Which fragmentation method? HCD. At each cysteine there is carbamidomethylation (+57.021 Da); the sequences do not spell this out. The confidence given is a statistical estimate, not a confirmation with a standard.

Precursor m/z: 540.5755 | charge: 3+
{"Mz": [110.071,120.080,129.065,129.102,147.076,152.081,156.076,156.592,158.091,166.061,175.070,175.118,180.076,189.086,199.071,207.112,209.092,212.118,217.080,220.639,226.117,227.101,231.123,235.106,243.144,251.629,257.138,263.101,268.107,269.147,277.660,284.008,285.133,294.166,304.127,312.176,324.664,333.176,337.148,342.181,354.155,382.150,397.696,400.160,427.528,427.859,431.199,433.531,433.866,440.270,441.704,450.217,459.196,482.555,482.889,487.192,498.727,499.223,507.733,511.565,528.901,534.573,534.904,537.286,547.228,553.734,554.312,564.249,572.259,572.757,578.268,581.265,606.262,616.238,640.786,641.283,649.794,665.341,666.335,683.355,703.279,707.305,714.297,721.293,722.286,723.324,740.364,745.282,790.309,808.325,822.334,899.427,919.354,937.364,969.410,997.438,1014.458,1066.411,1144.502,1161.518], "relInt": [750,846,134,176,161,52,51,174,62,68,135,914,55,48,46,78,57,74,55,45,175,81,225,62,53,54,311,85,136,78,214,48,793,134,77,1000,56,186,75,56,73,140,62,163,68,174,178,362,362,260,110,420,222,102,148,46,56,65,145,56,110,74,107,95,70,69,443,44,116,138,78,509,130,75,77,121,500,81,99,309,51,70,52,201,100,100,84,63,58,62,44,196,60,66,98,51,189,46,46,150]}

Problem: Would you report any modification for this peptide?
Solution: No.

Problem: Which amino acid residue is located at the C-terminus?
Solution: Residue: arginine (R).

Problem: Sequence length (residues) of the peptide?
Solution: 13 residues.

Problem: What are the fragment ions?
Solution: 110.071 = imm. H | 120.080 = imm. F | 147.076 = a2 | 156.592 = y2 2+ | 158.091 = y1-NH3 | 175.070 = b2 | 175.118 = y1 | 189.086 = internal SE-CO | 199.071 = internal SE-H2O | 207.112 = internal SF-CO | 217.080 = internal SE | 220.639 = y3 2+ | 235.106 = internal SF | 243.144 = internal NK | 257.138 = internal FH-CO | 263.101 = internal FD | 269.147 = y4-NH3 2+ | 277.660 = y4 2+ | 285.133 = internal FH | 294.166 = y2-H2O | 304.127 = b3-H2O | 312.176 = y2 | 333.176 = y5-H2O 2+ | 342.181 = y5 2+ | 397.696 = y6-H2O 2+ | 400.160 = internal HFD | 431.199 = a4 | 433.531 = y10 3+ | 433.866 = y10 3+ M+1 | 440.270 = y3 | 441.704 = y7-NH3 2+ | 450.217 = y7 2+ | 459.196 = b4 | 482.555 = y11 3+ | 482.889 = y11 3+ M+1 | 487.192 = internal HFDS | 498.727 = y8-H2O 2+ | 499.223 = y8-NH3 2+ | 507.733 = y8 2+ | 511.565 = y12 3+ | 534.573 = precursor-H2O 3+ | 534.904 = precursor-NH3 3+ | 537.286 = y4-NH3 | 547.228 = internal FHFD | 554.312 = y4 | 572.259 = y9-H2O 2+ | 572.757 = y9-NH3 2+ | 578.268 = a5 | 581.265 = y9 2+ | 606.262 = b5 | 640.786 = y10-H2O 2+ | 641.283 = y10-NH3 2+ | 649.794 = y10 2+ | 665.341 = y5-H2O | 683.355 = y5 | 703.279 = b6-H2O | 714.297 = b12-H2O 2+ | 721.293 = b6 | 723.324 = y11 2+ | 790.309 = b7-H2O | 808.325 = b7 | 899.427 = y7 | 919.354 = b8-H2O | 937.364 = b8 | 1014.458 = y8 | 1066.411 = b9 | 1144.502 = y9-NH3 | 1161.518 = y9

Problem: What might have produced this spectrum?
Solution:
  SSFHFDSEENKHR | confident